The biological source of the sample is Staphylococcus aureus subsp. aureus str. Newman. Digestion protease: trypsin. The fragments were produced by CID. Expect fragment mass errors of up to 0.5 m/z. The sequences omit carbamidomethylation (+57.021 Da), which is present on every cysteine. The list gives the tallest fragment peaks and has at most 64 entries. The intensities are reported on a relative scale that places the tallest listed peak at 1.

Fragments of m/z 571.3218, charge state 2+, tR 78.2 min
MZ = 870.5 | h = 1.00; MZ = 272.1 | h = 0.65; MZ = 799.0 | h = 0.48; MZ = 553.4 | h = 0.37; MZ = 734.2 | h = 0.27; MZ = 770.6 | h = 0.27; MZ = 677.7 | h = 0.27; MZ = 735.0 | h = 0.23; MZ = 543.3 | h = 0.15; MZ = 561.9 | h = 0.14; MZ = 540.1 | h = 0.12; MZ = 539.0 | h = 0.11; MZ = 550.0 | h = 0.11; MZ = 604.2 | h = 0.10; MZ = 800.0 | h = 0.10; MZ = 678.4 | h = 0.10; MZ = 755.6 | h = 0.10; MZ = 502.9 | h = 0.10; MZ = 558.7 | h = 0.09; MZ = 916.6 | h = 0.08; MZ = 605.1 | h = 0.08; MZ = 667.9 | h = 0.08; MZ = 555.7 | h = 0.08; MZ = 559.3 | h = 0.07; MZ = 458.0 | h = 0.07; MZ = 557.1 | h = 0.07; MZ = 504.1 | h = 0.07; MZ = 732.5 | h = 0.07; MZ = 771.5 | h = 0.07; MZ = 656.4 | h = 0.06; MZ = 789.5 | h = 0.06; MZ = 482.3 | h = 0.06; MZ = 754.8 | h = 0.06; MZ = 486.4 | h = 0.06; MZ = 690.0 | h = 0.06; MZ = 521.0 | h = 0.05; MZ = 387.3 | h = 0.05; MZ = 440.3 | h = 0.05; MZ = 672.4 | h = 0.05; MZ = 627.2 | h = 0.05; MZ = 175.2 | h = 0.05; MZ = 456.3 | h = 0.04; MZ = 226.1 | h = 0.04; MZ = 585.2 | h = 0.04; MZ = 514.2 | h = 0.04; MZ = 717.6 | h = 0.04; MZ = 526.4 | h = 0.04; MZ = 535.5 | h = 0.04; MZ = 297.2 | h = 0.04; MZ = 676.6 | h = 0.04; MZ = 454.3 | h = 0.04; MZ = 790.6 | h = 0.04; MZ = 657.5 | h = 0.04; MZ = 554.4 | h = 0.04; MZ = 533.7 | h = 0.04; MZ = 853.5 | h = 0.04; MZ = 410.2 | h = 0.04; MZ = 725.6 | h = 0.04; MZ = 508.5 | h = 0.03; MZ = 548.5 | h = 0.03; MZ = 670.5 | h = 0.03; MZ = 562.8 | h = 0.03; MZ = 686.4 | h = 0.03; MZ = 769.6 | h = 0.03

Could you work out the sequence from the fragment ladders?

Since the precursor at m/z 571.3218 has charge 2+, its neutral mass is 1140.629 Da.

Reading from the C-terminal end, the y series starts at water plus a proton (19.018):
y1 175.2: +156.2 = R
y2 272.1: +96.9 = P
y3 387.3: +115.2 = D
y4 486.4: +99.1 = V
y6 732.5: +246.1 = tentatively D + M, or F + V, or M(+15.99) + V, order unknown
y8 916.6: +184.1 = tentatively A + L/I, or P + S, order unknown
From the final y ion to the whole peptide (MH+): 225.0 = tentatively K/Q + P, order unknown

In the b series, reading runs from the N-terminus and begins at a proton (1.007):
b2 226.1: +225.1 = tentatively K/Q + P, order unknown
b3 297.2: +71.1 = A
b4 410.2: +113.0 = L/I
b6 656.4: +246.2 = tentatively D + M, or F + V, or M(+15.99) + V, order unknown
b7 755.6: +99.2 = V
b8 870.5: +114.9 = D
From the last b ion up to MH+ less water: 253.1 = tentatively P + R, order unknown

Sequence with mass gaps: [225.1]AL[246.2]VDPR. Read L as L or I.

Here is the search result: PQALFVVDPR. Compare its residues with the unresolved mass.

PQ accounts for the 225.1 gap (calc. 225.111).
FV accounts for the 246.2 gap (calc. 246.137).
Total: 1140.629 Da calculated, 1140.629 Da from the precursor.

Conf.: almost certain
Peak annotations: {"175.2": "y1", "226.1": "b2", "272.1": "y2", "297.2": "b3", "387.3": "y3", "410.2": "b4", "486.4": "y4", "656.4": "b6", "732.5": "y6", "755.6": "b7", "853.5": "b8-NH3", "870.5": "b8", "916.6": "y8"}